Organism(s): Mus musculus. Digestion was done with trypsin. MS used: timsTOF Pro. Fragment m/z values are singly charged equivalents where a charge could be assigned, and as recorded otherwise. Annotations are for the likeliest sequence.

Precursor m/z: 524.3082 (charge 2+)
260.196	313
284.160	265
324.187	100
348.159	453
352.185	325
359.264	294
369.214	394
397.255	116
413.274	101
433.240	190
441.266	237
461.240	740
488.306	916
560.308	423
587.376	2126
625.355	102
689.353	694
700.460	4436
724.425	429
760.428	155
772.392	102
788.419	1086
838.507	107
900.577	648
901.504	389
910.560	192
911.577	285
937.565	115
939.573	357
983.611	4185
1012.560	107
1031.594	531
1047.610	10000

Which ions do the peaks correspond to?
260.196 is y2, 359.264 is y3, 488.306 is y4, 587.376 is y5, 700.460 is y6, 900.577 is y7, 348.159 is b2, 461.240 is b3, 560.308 is b4, 689.353 is b5, 788.419 is b6, 901.504 is b7, 284.160 is b2-CH4SO, 625.355 is b5-CH4SO, 724.425 is b6-CH4SO, 433.240 is a3, 760.428 is a6, 1047.610 is precursor, 413.274 is int K[Lactyl]LV, 441.266 is int LVEV

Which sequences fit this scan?
M[Oxidation]K[Lactyl]LVEVIK 90%

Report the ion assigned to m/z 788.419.
Peak m/z 788.419 -> b6: the first 6 residues (MKLVEV), charge 1+.

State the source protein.
Hydroxyacyl-coenzyme A dehydrogenase, mitochondrial (Hadh, Q61425), residues 178 to 185.